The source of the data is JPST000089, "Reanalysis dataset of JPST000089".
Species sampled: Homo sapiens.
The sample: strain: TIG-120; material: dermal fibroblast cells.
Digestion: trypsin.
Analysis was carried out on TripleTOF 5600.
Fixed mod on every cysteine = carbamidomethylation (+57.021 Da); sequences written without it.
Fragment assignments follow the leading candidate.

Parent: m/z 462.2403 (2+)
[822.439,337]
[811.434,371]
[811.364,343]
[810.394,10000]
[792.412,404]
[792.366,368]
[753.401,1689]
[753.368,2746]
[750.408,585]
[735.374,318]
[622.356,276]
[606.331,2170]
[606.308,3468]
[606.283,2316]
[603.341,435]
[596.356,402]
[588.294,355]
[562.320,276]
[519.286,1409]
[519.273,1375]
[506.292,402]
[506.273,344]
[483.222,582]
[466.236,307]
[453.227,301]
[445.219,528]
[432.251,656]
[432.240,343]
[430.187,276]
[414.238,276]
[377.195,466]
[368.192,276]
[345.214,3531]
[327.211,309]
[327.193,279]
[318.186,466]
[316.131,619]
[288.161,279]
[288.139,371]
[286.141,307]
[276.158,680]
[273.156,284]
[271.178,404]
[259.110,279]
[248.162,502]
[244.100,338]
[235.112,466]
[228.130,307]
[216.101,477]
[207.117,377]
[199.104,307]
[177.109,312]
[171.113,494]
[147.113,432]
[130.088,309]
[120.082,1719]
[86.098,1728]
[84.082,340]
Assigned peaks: 810.39 [y8] | 345.21 [y3] | 606.31 [y6] | 753.37 [y7] | 86.10 [imm L/I] | 120.08 [imm F] | 519.27 [y5] | 248.16 [y2] | 171.11 [b2] | 318.19 [b3] | 377.20 [y7++] | 147.11 [y1] | 588.29 [y6-H2O] | 432.24 [y4] | 735.37 [y7-H2O] | 130.09 [y1-NH3] | 286.14 [int. SPT] | 368.19 [y7-H2O++] | 414.24 [y4-H2O]
Peptide call: LGFSSSPTK
P(correct): 90%
PTMs: none
Elemental formula: C41H66N10O14
Mass error: -10.8 ppm
Bond coverage: 8 of 8
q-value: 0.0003
Species: Homo sapiens
Residues the ladder does not order: none